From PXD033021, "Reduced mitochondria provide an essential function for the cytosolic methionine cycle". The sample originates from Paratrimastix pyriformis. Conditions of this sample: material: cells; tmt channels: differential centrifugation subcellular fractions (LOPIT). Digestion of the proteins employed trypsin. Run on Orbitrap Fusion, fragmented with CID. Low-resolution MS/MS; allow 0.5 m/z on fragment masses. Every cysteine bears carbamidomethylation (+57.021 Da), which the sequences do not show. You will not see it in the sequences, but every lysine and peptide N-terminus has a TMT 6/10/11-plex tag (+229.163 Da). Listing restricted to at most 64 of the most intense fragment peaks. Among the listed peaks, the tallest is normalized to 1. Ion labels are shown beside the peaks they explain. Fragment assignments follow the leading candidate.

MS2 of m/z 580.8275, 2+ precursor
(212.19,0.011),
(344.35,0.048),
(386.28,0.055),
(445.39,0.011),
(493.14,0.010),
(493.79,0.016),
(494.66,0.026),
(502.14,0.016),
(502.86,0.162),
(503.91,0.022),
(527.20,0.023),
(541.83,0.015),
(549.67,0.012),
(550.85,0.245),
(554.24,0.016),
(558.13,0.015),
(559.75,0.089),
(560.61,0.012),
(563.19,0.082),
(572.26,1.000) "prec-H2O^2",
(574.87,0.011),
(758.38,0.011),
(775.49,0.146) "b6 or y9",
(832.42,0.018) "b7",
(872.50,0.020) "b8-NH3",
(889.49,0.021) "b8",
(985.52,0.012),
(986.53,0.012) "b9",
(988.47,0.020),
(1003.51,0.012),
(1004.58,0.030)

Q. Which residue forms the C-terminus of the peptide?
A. Arginine, symbol R.

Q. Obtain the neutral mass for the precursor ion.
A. 1159.640 Da, calculated as (m/z − 1.00728) × 2.

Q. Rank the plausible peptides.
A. RGGAGFGGPR (prob. 0.98)